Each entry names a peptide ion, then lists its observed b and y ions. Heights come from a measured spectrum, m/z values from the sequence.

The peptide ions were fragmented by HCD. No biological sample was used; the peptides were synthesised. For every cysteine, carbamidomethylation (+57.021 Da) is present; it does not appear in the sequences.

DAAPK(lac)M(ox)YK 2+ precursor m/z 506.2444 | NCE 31
187.071 / 100 "b2";
377.694 / 77 "y5 2+";
754.380 / 62 "y5";
413.212 / 25 "y6 2+";
825.417 / 13 "y6";
258.108 / 12 "b3";
457.212 / 9 "y3";
147.113 / 8 "y1";
657.328 / 7 "y4";
310.176 / 3 "y2";
555.277 / 1 "b5";
448.731 / 1 "y7 2+";
865.376 / 1 "b7";
702.313 / 1 "b6";
329.167 / 1 "y4 2+"

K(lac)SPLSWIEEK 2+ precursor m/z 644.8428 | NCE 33
1001.530 / 100 "y8";
791.393 / 45 "y6";
288.155 / 25 "b2";
501.269 / 24 "y8 2+";
1088.562 / 17 "y9";
904.477 / 15 "y7";
518.282 / 14 "y4";
704.361 / 11 "y5";
405.198 / 10 "y3";
276.155 / 9 "y2";
147.113 / 7 "y1";
385.208 / 5 "b3";
498.292 / 2 "b4";
771.404 / 1 "b6";
386.205 / 1 "b6 2+"

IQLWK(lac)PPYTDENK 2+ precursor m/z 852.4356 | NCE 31
963.442 / 100 "y8";
242.150 / 43 "b2";
355.234 / 23 "b3";
1163.558 / 13 "y9";
606.273 / 10 "y5";
866.389 / 9 "y7";
541.313 / 7 "b4";
741.429 / 6 "b5";
147.113 / 5 "y1";
505.225 / 5 "y4";
838.482 / 5 "b6";
261.156 / 3 "y2";
1462.721 / 3 "y11";
1349.637 / 2 "y10";
769.336 / 2 "y6";
582.283 / 2 "y9 2+";
390.198 / 1 "y3";
385.172 / 1 "y6 2+";
779.383 / 1 "b12 2+"

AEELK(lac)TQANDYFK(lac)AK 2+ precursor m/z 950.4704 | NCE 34
1257.611 / 100 "y10";
330.130 / 94 "b3";
201.087 / 80 "b2";
418.266 / 49 "y3";
1028.505 / 41 "y8";
218.150 / 35 "y2";
565.334 / 35 "y4";
1457.727 / 34 "y11";
728.398 / 33 "y5";
1156.563 / 27 "y9";
957.468 / 27 "y7";
147.113 / 26 "y1"

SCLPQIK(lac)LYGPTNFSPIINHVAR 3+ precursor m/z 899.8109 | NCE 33
919.547 / 100 "y8";
1006.579 / 44 "y9";
1522.812 / 24 "y14";
175.119 / 23 "y1";
1153.648 / 22 "y10";
596.326 / 21 "y5";
460.277 / 21 "y8 2+";
709.410 / 20 "y6";
1465.791 / 17 "y13";
1267.691 / 14 "y11";
1685.876 / 14 "y15";
503.793 / 9 "y9 2+";
482.283 / 8 "y4";
246.156 / 8 "y2";
733.399 / 8 "y13 2+";
1000.042 / 7 "y17 2+";
822.494 / 6 "y7";
761.910 / 6 "y14 2+";
1368.738 / 5 "y12";
1169.139 / 5 "y20 2+"

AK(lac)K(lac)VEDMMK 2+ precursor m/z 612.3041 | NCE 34
952.448 / 100 "y7";
752.332 / 65 "y6";
272.160 / 38 "b2";
653.263 / 35 "y5";
472.277 / 30 "b3";
147.113 / 24 "y1";
524.221 / 23 "y4";
409.194 / 21 "y3";
278.153 / 19 "y2";
576.786 / 17 "y8 2+";
476.728 / 3 "y7 2+";
815.415 / 3 "b6";
571.345 / 3 "b4";
1152.564 / 2 "y8"

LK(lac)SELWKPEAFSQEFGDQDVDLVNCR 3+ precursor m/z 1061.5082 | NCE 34
175.119 / 100 "y1";
314.207 / 53 "b2";
1290.574 / 27 "y11";
401.239 / 25 "b3"

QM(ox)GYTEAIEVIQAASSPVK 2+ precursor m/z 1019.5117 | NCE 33
1128.626 / 100 "y11";
1312.747 / 66 "y13";
343.234 / 64 "y3";
1241.710 / 63 "y12";
900.515 / 59 "y9";
659.372 / 54 "y7";
999.583 / 46 "y10";
147.113 / 41 "y1";
430.266 / 41 "y4";
1542.837 / 40 "y15";
787.431 / 36 "y8";
517.298 / 34 "y5";
588.335 / 34 "y6";
276.101 / 27 "b2";
1441.790 / 26 "y14";
1762.922 / 17 "y17";
496.186 / 17 "b4";
246.181 / 13 "y2";
333.123 / 10 "b3";
621.359 / 10 "y12 2+"

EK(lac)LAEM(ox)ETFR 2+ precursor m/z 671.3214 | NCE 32
899.393 / 100 "y7";
322.187 / 93 "y2";
175.119 / 75 "y1";
1012.477 / 68 "y8";
330.166 / 67 "b2";
828.356 / 44 "y6";
643.330 / 23 "b5";
443.250 / 22 "b3";
423.235 / 18 "y3";
552.278 / 16 "y4";
699.313 / 12 "y5";
414.681 / 7 "y6 2+";
1212.593 / 5 "y9";
506.742 / 4 "y8 2+";
514.287 / 3 "b4";
450.200 / 3 "y7 2+";
790.365 / 2 "b6"